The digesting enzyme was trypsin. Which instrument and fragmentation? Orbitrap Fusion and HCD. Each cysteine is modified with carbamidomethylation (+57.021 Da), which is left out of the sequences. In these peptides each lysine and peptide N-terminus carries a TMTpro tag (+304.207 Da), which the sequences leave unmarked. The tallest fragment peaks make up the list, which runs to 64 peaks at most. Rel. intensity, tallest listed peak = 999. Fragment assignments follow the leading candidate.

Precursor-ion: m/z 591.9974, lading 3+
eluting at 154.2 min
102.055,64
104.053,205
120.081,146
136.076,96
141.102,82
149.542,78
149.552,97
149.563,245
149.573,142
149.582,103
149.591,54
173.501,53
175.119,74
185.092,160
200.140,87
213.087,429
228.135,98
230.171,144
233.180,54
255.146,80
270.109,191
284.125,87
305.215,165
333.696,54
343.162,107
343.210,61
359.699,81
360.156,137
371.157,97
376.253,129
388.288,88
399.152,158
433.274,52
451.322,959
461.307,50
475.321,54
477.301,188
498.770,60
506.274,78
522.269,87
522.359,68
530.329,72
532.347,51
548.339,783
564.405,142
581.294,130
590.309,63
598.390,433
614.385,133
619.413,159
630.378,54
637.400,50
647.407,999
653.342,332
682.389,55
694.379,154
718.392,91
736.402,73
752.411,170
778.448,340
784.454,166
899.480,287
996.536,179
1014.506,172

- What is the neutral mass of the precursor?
  First m/z − 1.00728, then × 3: 1772.970 Da.

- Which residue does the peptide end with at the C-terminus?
  Lysine (K)

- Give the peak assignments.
  451.322 y(1); 598.390 y(2); 784.454 y(4); 899.480 y(5); 996.536 y(6); 498.770 y(6)^2; 376.253 b(1); 477.301 b(2); 548.339 b(3); 647.407 b(4); 778.448 b(5); 530.329 b(3)-H2O; 619.413 a(4); 185.092 PD-CO internal; 213.087 PD internal; 270.109 PDG internal; 399.152 PDGQ(deam) internal; 104.053 Imm-M; 120.081 Imm-F; 305.215 intact tag

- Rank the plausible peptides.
  ATAVMPDGQ(deam)FK (confidence 0.98)

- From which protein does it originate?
  Peroxiredoxin-1 (Prdx1, P35700), residues 17 to 27.

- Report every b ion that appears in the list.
  b1, b2, b3, b4 and b5.